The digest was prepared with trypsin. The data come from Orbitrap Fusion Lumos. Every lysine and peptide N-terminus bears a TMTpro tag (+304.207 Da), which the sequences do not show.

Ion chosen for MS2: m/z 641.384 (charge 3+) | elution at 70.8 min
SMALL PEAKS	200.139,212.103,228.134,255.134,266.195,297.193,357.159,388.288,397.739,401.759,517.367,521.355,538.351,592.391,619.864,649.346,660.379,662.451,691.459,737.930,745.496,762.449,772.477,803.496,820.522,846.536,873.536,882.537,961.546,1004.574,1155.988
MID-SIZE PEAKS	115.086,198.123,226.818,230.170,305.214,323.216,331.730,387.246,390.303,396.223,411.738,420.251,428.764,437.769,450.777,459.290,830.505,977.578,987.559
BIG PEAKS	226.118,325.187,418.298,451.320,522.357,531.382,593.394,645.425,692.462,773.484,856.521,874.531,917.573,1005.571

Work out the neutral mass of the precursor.
It is 1921.130 Da, since (m/z − 1.00728) × 3 gives that value.

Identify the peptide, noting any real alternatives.
ILNQTMPQVAAK
ID confidence: 99%

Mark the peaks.
451.320  y1
522.357  y2
593.394  y3
692.462  y4
820.522  y5
917.573  y6
459.290  y6++
418.298  b1
531.382  b2
645.425  b3
773.484  b4
874.531  b5
1005.571  b6
803.496  y5-NH3
450.777  y6-NH3++
856.521  b5-H2O
987.559  b6-H2O
390.303  a1
846.536  a5
977.578  a6
198.123  internal-PQ-CO
200.139  internal-LN-CO
226.118  internal-PQ
228.134  internal-LN
325.187  internal-PQV
357.159  internal-MPQ
396.223  internal-PQVA
305.214  cleaved tag

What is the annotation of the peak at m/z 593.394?
For m/z 593.394, the assignment is y3: the last 3 residues (AAK), charge 1+.

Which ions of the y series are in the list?
y1, y2, y3, y4, y5 and y6.

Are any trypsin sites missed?
None.